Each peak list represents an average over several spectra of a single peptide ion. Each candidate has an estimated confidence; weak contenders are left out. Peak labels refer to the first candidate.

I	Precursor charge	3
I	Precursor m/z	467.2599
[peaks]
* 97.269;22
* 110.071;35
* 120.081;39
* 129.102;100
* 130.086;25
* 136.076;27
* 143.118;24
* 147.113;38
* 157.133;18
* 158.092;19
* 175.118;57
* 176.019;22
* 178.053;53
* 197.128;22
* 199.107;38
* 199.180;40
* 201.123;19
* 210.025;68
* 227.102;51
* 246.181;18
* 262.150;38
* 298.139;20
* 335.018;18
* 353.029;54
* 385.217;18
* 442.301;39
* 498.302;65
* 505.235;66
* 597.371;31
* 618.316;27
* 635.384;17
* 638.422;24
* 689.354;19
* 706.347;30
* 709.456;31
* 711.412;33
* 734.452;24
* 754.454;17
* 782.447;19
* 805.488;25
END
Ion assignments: y4 505.235, b4 498.302, y1 175.118, y2 262.150, b6 711.412, b5 597.371, y5 618.316, b7 782.447, y6 689.354, y1-NH3 158.092, b3 385.217, a7 754.454
Ranked matches: {"RDILVNALNESR": "confident, 99%"}
Modifications: none
Chemical formula: C58H102N20O20
Calculated monoisotopic mass: 1398.7579 Da
Backbone bonds with an ion: 8 of 11
Species: Escherichia coli
Order not shown by the fragments: R1-I3, N9-E10

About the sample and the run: Biological source: Escherichia coli. Method used for fragmentation: HCD.